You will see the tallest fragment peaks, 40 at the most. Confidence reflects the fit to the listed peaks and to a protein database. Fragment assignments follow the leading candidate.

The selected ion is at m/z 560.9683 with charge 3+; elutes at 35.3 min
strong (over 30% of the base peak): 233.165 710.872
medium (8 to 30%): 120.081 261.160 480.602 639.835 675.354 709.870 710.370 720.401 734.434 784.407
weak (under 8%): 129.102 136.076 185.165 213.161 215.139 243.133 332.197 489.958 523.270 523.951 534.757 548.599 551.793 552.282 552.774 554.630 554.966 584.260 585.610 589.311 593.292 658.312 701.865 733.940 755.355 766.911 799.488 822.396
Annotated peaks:
y11++	589.31
y12++	639.84
y13++	675.35
y14++	710.87
y15++	784.41
y15+++	523.27
b2	261.16
b3	332.20
y14-H2O++	701.87
a2	233.17
p-H2O+++	554.97
F immonium	120.08
Ranking:
1. IFAATFC[+57.0215]APKAVSAAR - fairly confident
Modifications: carbamidomethylation on C7
Formula: C76H121N21O20S
Monoisotopic mass: 1679.8817 Da
Intensity explained: 61%
Neutral mass: 1679.883 Da
Stretches of unproven order: F6-R16

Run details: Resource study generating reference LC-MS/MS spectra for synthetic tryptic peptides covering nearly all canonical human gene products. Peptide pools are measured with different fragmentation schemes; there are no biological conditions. Experimental condition: run type: standard. MS2 fragmentation method: HCD. Material: synthetic peptides.